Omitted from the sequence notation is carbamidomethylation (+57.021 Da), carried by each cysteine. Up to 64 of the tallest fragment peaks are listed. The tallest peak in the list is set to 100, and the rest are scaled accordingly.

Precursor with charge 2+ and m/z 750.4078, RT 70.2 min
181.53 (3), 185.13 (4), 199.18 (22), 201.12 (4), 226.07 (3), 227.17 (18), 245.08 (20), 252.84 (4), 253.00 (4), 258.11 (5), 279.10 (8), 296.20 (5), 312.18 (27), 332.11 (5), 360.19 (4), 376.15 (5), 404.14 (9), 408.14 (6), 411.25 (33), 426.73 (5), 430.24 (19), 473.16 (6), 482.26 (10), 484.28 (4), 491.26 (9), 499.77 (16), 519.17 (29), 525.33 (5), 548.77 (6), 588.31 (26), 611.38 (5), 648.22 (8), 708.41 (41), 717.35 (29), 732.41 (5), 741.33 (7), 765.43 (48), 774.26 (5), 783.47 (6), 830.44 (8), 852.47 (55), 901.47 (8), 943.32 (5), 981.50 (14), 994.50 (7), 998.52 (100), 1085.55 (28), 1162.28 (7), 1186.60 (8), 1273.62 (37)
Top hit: LLSTSPALQ[Deamidated]GTPASR [0.99]
Calculated monoisotopic mass: 1498.7991 Da
Error: +1.3 ppm
Bonds covered: 9 of 14
Organism: Homo sapiens
Residues the ladder does not order: G10-T11, P12-R15
Interpreted peaks: 185.13 (int. AL) | 199.18 (a2) | 201.12 (int. LS) | 227.17 (b2) | 296.20 (b3-H2O) | 430.24 (y4) | 484.28 (b5-H2O) | 491.26 (y10-NH3²⁺) | 499.77 (y10²⁺) | 588.31 (y6) | 717.35 (y7) | 783.47 (b8) | 830.44 (y8) | 901.47 (y9) | 981.50 (y10-NH3) | 998.52 (y10) | 1085.55 (y11) | 1186.60 (y12) | 1273.62 (y13)

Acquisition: The specimen is from Homo sapiens. Sample details: run type: fraction series; material: cell lysate tryptic digest; method: 2D SCX-RP UHPLC-MS/MS, long gradients; fraction: SCX 20 mM salt step. Digestion enzyme: trypsin. The data were collected using HCD fragmentation.